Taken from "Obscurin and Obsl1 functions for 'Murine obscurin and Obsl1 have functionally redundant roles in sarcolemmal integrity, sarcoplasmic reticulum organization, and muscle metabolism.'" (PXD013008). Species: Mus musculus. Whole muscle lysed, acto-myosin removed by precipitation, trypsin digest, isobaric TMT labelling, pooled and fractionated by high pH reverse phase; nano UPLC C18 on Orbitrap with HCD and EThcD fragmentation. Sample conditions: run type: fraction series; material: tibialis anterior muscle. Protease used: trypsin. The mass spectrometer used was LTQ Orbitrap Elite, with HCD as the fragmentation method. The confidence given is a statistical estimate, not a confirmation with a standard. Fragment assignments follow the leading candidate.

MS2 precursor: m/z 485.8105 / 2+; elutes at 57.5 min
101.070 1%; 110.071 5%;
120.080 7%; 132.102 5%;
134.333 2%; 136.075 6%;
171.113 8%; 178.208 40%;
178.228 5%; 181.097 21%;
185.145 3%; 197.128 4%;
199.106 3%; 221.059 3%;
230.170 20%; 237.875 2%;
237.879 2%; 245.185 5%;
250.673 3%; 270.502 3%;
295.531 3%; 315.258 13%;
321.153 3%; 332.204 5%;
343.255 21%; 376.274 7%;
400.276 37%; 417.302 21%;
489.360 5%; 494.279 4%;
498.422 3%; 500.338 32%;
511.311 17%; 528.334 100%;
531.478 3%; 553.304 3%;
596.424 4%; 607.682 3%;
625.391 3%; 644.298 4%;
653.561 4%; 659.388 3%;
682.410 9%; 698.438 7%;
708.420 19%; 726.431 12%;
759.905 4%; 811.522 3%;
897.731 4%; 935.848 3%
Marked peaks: {"y1+ +L": 132.102, "y2+ +L": 245.185, "b1+ +(+229.16)-I": 343.255, "b2+ +G": 400.276, "b3+ +Q": 528.334, "b4+ +P": 625.391, "b5+ +T": 726.431, "b3-NH3+": 511.311, "b5-H2O+": 708.420, "a1+": 315.258, "a3+": 500.338, "a5+": 698.438, "internal-PT-CO": 171.113, "internal-PT-H2O": 181.097, "internal-PT": 199.106, "imm(Q)": 101.070, "intact tag": 230.170}
Suggested sequence: (+229.16)-IGQPTLL, secure
Mods: a TMT 6/10/11-plex tag on the N-terminus | Molecular formula: C42[13C]4H80N9[15N]O12 | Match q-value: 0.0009 | Precursor neutral mass: 969.606 Da | Residues the ladder does not order: none